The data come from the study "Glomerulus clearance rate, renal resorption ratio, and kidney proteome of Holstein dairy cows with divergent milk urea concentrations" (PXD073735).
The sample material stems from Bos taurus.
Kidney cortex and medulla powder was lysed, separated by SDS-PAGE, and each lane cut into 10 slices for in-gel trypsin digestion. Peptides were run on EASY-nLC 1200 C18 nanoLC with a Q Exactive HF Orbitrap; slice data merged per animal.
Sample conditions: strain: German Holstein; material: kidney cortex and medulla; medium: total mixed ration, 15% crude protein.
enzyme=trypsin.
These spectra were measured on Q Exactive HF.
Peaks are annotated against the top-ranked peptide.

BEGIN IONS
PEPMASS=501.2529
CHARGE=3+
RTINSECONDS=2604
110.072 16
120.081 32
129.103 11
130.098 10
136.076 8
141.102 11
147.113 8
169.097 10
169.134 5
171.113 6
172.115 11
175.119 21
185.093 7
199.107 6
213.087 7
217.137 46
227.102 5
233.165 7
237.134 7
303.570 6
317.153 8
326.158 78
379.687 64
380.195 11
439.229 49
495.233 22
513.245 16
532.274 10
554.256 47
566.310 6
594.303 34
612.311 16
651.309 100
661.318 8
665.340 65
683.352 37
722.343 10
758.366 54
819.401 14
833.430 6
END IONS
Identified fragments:
y5	651.31
y5²⁺	326.16
b6-H2O	665.34
y3	439.23
y4	554.26
b6	683.35
b5-H2O	594.30
imm. F	120.08
b4-H2O	495.23
y1	175.12
b4	513.25
imm. H	110.07
b5	612.31
y7	819.40
internal AP-CO	141.10
y6	722.34
internal AP	169.10
y5-H2O²⁺	317.15
imm. Y	136.08
internal PD-CO	185.09
internal PD	213.09
internal VH	237.13
b8-H2O	833.43
internal VA	171.11
Suggested sequence: EFVHVAPAPDTYR
Chance of being right: 0.99
Close rivals: none
Modifications: none
Monoisotopic mass: 1500.7361 Da
Precursor error: +0.5 ppm
Intensity explained: 70%
Cleavages seen: 8 of 12
Protein: Ethanolamine-phosphate phospho-lyase (ETNPPL, Q5E9S4)
Protein positions: 163-175
Protein's organism: Bos taurus